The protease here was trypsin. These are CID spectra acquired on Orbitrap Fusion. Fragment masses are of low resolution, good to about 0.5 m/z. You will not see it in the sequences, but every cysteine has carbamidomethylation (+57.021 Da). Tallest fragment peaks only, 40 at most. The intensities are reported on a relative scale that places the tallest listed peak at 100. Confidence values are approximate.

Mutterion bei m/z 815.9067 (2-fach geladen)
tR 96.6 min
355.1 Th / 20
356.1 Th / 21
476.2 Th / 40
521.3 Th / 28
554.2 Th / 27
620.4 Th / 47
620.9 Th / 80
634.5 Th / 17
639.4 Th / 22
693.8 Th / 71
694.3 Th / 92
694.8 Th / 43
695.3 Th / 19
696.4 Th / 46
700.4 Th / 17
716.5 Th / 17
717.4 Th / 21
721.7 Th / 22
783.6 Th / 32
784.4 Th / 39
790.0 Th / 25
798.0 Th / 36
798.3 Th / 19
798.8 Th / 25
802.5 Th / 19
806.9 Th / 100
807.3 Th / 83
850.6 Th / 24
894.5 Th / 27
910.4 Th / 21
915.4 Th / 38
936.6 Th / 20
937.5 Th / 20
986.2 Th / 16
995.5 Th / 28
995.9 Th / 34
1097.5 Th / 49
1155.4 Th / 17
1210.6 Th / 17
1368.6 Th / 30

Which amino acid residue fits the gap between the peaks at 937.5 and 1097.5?
Gap: 160.0 | Match: cysteine (C) with carbamidomethylation | Residue mass: 160.0

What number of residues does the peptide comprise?
The peptide has 14 residues.

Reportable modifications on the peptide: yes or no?
No modification to report.

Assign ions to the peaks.
y4 (476.2), y5 (639.4), b6 (694.3), y6 (696.4), p-H2O^2+ (806.9), y8 (937.5), y9 (1097.5), y10 (1210.6), y12 (1368.6)

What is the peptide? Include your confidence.
#1 VYSALCQLGYTLDK 98%

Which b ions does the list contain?
b6.

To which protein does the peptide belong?
EF-hand domain-containing protein (AB1Y20_017908, A0AB34JLX6), residues 121 to 134.

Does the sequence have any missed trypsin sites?
No missed cleavages.

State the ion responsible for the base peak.
The ion observed at m/z 806.9 is p-H2O^2+. It represents the whole peptide after loss of water.